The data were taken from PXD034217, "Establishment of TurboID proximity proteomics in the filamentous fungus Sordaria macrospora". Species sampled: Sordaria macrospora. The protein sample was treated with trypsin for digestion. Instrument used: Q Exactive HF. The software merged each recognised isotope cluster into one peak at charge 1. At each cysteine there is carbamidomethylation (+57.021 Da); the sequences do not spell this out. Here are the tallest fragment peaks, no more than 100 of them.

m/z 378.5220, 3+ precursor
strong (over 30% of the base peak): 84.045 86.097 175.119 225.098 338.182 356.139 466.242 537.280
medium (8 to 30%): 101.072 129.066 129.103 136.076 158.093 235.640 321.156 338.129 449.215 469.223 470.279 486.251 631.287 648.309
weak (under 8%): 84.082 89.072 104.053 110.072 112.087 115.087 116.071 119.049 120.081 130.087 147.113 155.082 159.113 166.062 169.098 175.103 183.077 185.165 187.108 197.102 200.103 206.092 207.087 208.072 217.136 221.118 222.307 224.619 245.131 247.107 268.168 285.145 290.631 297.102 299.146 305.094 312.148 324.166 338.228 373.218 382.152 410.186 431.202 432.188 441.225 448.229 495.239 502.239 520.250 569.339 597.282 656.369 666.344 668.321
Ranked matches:
  SHMIQAQYR | secure, 99%
Modified residues: none; Formula: C48H76N16O14S; Calculated monoisotopic mass: 1132.5448 Da; Mass error: -0.5 ppm; Matched intensity: 78%; Cleavages seen: 7 of 8; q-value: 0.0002; From protein: SGT1 protein (SMACR_03192, A0A8S9A196); Location: 76-84
Annotation: immonium Q-NH3 84.045, immonium L/I 86.097, immonium Q 101.072, immonium M 104.053, immonium H 110.072, immonium R-NH3 112.087, immonium Y 136.076, y1-NH3+ 158.093, y1+ 175.119, a2+ 197.102, internal QA 200.103, b2-H2O+ 207.087, internal MI-CO 217.136, b2+ 225.098, internal MI 245.131, b5-NH3++ 290.631, b5++ 299.146, y2-NH3+ 321.156, b3-H2O+ 338.129, y2+ 338.182, b3+ 356.139, y3-H2O+ 448.229, y3-NH3+ 449.215, y3+ 466.242, b4+ 469.223, y4-NH3+ 520.250, y4+ 537.280, b5+ 597.282, y5-NH3+ 648.309, b6+ 668.321